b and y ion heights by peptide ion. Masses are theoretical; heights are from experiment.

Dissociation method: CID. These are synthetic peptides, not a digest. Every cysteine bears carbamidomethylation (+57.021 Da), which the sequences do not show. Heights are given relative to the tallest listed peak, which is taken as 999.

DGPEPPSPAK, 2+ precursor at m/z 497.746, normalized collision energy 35
270.108|20 <b3>
315.203|120 <y3>
363.195|10 <y7²⁺>
399.151|330 <b4>
402.235|40 <y4>
411.721|460 <y8²⁺>
440.232|70 <y9²⁺>
596.340|999 <y6>
680.289|70 <b7>
725.383|40 <y7>
822.436|10 <y8>
848.378|20 <b9>

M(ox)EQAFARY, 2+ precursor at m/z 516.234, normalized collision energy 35
182.081|130 <y1>
277.085|350 <b2>
278.648|10 <y4²⁺>
314.166|10 <y5²⁺>
338.182|430 <y2>
378.195|50 <y6²⁺>
405.144|420 <b3>
409.219|649 <y3>
425.697|999 <b7²⁺>
442.717|40 <y7²⁺>
476.181|460 <b4>
556.288|639 <y4>
623.249|170 <b5>
627.325|839 <y5>
694.286|150 <b6>
755.383|739 <y6>
850.388|160 <b7>
884.426|70 <y7>

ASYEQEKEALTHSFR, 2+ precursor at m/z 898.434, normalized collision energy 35
322.187|104 <y2>
409.219|187 <y3>
416.227|21 <y7²⁺>
418.693|10 <b7²⁺>
451.182|94 <b4>
483.214|21 <b8²⁺>
544.796|42 <y9²⁺>
546.278|437 <y4>
579.241|94 <b5>
609.317|31 <y10²⁺>
625.799|31 <b11²⁺>
647.326|884 <y5>
673.347|73 <y11²⁺>
694.328|73 <b12²⁺>
708.284|198 <b6>
737.868|135 <y12²⁺>
760.410|531 <y6>
811.378|114 <b14²⁺>
819.400|406 <y13²⁺>
831.447|874 <y7>
836.378|250 <b7>
862.916|239 <y14²⁺>
960.490|999 <y8>
965.421|270 <b8>
1036.458|125 <b9>
1088.585|884 <y9>
1149.542|229 <b10>
1217.627|416 <y10>
1250.590|146 <b11>
1345.686|187 <y11>
1387.649|94 <b12>
1474.729|83 <y12>
1621.749|62 <b14>

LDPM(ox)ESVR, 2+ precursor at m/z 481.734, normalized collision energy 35
229.118|40 <b2>
367.679|999 <y6²⁺>
425.192|20 <y7²⁺>
473.206|20 <b4>
734.350|150 <y6>

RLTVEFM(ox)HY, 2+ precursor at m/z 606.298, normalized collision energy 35
182.081|30 <y1>
270.192|10 <b2>
319.140|350 <y2>
371.240|20 <b3>
373.713|20 <b6²⁺>
447.231|40 <b7²⁺>
466.175|50 <y3>
470.309|230 <b4>
471.705|20 <y7²⁺>
515.761|999 <b8²⁺>
599.351|230 <b5>
613.244|30 <y4>
742.286|30 <y5>
746.420|220 <b6>
841.355|20 <y6>
893.455|749 <b7>
942.403|10 <y7>
1030.514|100 <b8>
1055.487|20 <y8>

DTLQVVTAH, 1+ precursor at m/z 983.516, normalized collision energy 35
328.162|280 <y3>
330.166|53 <b3>
427.230|438 <y4>
458.225|140 <b4>
526.298|280 <y5>
557.293|491 <b5>
654.357|105 <y6>
656.361|438 <b6>
757.409|526 <b7>
767.441|105 <y7>
828.446|999 <b8>
868.489|438 <y8>

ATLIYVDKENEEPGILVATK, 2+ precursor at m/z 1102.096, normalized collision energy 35
319.198|40 <y3>
399.260|60 <b4>
418.266|80 <y4>
531.350|200 <y5>
562.324|70 <b5>
638.825|20 <b11²⁺>
644.434|50 <y6>
661.392|90 <b6>
701.456|40 <y7>
703.346|20 <b12²⁺>
714.391|50 <y13²⁺>
751.872|20 <b13²⁺>
771.904|80 <y14²⁺>
776.419|80 <b7>
780.383|120 <b14²⁺>
798.508|999 <y8>
821.438|70 <y15²⁺>
836.925|80 <b15²⁺>
893.467|80 <b16²⁺>
902.970|270 <y16²⁺>
904.514|50 <b8>
927.551|300 <y9>
943.001|20 <b17²⁺>
959.512|120 <y17²⁺>
978.520|40 <b18²⁺>
1016.054|160 <y18²⁺>
1029.044|50 <b19²⁺>
1033.556|230 <b9>
1056.594|200 <y10>
1066.578|50 <y19²⁺>
1147.599|90 <b10>
1170.636|340 <y11>
1276.642|260 <b11>
1299.679|440 <y12>
1405.685|569 <b12>
1427.774|400 <y13>
1502.737|10 <b13>
1542.801|470 <y14>
1559.759|40 <b14>
1641.869|220 <y15>
1672.843|180 <b15>
1785.927|120 <b16>
1804.933|180 <y16>
1884.995|150 <b17>
1956.032|50 <b18>

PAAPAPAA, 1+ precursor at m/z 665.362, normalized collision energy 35
240.134|100 <b3>
258.145|370 <y3>
329.182|40 <y4>
337.187|140 <b4>
408.224|629 <b5>
426.235|999 <y5>
497.272|280 <y6>
505.277|40 <b6>
568.309|20 <y7>
576.314|300 <b7>

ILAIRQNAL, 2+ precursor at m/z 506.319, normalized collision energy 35
203.139|30 <y2>
227.175|380 <b2>
298.213|170 <b3>
317.182|20 <y3>
393.235|90 <y7²⁺>
405.253|100 <b7²⁺>
411.297|60 <b4>
440.772|629 <b8²⁺>
445.241|30 <y4>
449.777|90 <y8²⁺>
567.398|80 <b5>
601.342|290 <y5>
695.456|60 <b6>
714.426|240 <y6>
785.463|999 <y7>
809.499|90 <b7>
880.536|90 <b8>
898.547|60 <y8>

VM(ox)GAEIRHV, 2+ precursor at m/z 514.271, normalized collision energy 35
247.111|72 <b2>
255.145|14 <y2>
304.133|29 <b3>
375.170|116 <b4>
387.202|29 <b7²⁺>
391.219|101 <y7²⁺>
411.246|159 <y3>
455.732|492 <b8²⁺>
464.737|999 <y8²⁺>
504.212|319 <b5>
524.330|145 <y4>
617.296|29 <b6>
653.373|188 <y5>
724.410|43 <y6>
773.397|58 <b7>
781.432|565 <y7>
910.456|43 <b8>
928.467|29 <y8>

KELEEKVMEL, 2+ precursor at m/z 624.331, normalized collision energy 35
258.145|94 <b2>
261.145|437 <y2>
371.229|125 <b3>
392.185|187 <y3>
439.220|31 <y7²⁺>
491.253|94 <y4>
494.263|156 <b8²⁺>
495.762|31 <y8²⁺>
500.271|312 <b4>
558.784|999 <b9²⁺>
560.284|94 <y9²⁺>
629.314|219 <b5>
748.391|343 <y6>
757.409|219 <b6>
856.477|562 <b7>
877.434|468 <y7>
987.518|593 <b8>
990.518|437 <y8>
1116.561|62 <b9>
1119.560|500 <y9>

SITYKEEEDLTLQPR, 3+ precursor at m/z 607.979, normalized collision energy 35
175.119|10 <y1>
201.123|90 <b2>
257.161|20 <y4²⁺>
272.172|330 <y2>
302.171|20 <b3>
307.685|50 <y5²⁺>
364.227|20 <y6²⁺>
400.230|390 <y3>
421.740|20 <y7²⁺>
465.234|10 <b4>
486.261|20 <y8²⁺>
490.732|20 <b8²⁺>
513.314|480 <y4>
548.246|90 <b9²⁺>
593.329|50 <b5>
614.362|370 <y5>
615.304|130 <y10²⁺>
655.312|450 <b11²⁺>
679.352|30 <y11²⁺>
711.854|140 <b12²⁺>
722.372|10 <b6>
727.446|50 <y6>
760.883|70 <y12²⁺>
775.883|599 <b13²⁺>
811.407|999 <y13²⁺>
824.409|20 <b14²⁺>
842.473|30 <y7>
851.415|20 <b7>
980.457|50 <b8>
1095.484|90 <b9>
1208.568|50 <b10>
1309.616|20 <b11>